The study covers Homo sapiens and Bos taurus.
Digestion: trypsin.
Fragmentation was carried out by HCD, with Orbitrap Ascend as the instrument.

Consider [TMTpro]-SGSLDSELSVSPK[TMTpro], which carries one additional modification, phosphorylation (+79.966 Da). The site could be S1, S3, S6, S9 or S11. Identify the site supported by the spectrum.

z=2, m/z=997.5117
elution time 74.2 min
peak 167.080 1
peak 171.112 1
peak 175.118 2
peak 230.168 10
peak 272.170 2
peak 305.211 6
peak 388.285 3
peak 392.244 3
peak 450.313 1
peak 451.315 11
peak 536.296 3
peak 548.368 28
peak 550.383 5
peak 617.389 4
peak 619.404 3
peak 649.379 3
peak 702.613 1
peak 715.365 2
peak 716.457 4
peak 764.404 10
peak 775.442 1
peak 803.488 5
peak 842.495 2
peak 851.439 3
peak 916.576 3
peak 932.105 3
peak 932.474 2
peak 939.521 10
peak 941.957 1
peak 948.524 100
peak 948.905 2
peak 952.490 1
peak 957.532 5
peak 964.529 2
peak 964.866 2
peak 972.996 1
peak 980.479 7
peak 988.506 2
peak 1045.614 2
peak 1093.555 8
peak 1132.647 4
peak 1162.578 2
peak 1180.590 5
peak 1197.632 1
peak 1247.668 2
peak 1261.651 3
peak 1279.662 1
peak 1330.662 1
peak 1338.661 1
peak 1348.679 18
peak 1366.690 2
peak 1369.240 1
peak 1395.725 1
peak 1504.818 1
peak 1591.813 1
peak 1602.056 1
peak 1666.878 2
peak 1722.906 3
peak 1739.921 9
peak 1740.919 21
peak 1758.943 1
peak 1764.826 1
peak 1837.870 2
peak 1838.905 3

Modified at S11: [TMTpro]-SGSLDSELSVS[Phospho]PK[TMTpro]. y(3) at 715.365, b(9) at 1180.590 and b(10) at 1279.662 can be explained by S11 but not by S9. Modification at S11 explains b(7) at 980.479, b(8) at 1093.555 and b(9) at 1180.590; modification at S6 does not. The ion evidence from b(5) at 764.404, b(7) at 980.479 and b(8) at 1093.555 matches a modified S11 and not a modification on S3.

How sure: confident, 99%
Ions assigned:
| m/z | ion |
|---|---|
| 305.211 | intact tag |
| 392.244 | b(1) |
| 451.315 | y(1) |
| 536.296 | b(3) |
| 548.368 | y(2) |
| 617.389 | y(3)-H3PO4 |
| 649.379 | b(4) |
| 715.365 | y(3) |
| 716.457 | y(4)-H3PO4 |
| 764.404 | b(5) |
| 803.488 | y(5)-H3PO4 |
| 851.439 | b(6) |
| 916.576 | y(6)-H3PO4 |
| 948.524 | prec-H3PO4++ |
| 980.479 | b(7) |
| 988.506 | prec-H2O++ |
| 1045.614 | y(7)-H3PO4 |
| 1093.555 | b(8) |
| 1132.647 | y(8)-H3PO4 |
| 1162.578 | b(9)-H2O |
| 1180.590 | b(9) |
| 1247.668 | y(9)-H3PO4 |
| 1261.651 | b(10)-H2O |
| 1279.662 | b(10) |
| 1348.679 | b(11)-H3PO4 |
| 1504.818 | y(12)-H3PO4 |